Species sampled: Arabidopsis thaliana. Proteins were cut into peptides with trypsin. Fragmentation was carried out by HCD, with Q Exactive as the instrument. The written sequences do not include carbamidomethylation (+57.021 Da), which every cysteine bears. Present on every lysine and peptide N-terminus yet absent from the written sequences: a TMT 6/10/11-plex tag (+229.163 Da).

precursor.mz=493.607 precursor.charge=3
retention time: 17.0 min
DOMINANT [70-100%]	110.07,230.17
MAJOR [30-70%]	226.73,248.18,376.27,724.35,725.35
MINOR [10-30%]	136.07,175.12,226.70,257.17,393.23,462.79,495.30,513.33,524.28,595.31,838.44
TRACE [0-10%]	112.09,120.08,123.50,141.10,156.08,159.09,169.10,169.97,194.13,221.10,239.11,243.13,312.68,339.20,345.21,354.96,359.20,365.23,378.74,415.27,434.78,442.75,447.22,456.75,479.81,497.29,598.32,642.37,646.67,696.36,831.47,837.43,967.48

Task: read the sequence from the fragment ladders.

Precursor neutral mass is 1477.799 Da (m/z 493.607, charge state 3+).

The y ions, taken from the C-terminus, build up from water plus a proton (19.018):
y1 376.27: +357.25 = K(+229.16)
y2 513.33: +137.06 = H
y3 642.37: +129.04 = E
Interval from the last y ion to the full peptide (MH+): 836.44 = a gap that this step does not resolve

b series from the N-terminal end, starting value H+ (1.007):
b1 393.23: +392.22 = Y with the terminal +229.16
b2 524.28: +131.05 = M
b3 595.31: +71.03 = A
b4 724.35: +129.04 = E
b5 837.43: +113.08 = L/I
Between the last b ion and the whole peptide (MH+ - H2O): 623.37 = a gap that this step does not resolve

The matching peptide is YMAELEHK; 1477.800 Da is its calculated mass. The mass differences alone cannot distinguish L from I.

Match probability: 99%
Ion assignments:
ion	m/z
H immonium	110.07
tag ion	230.17
y1	376.27
b4	724.35
y2^2	257.17
b3	595.31
y2	513.33
Y immonium	136.07
b2	524.28
b1	393.23
y3	642.37
b5	837.43
a4	696.36
a1	365.23
int(EL)	243.13
y3-H2O^2	312.68
y5^2	442.75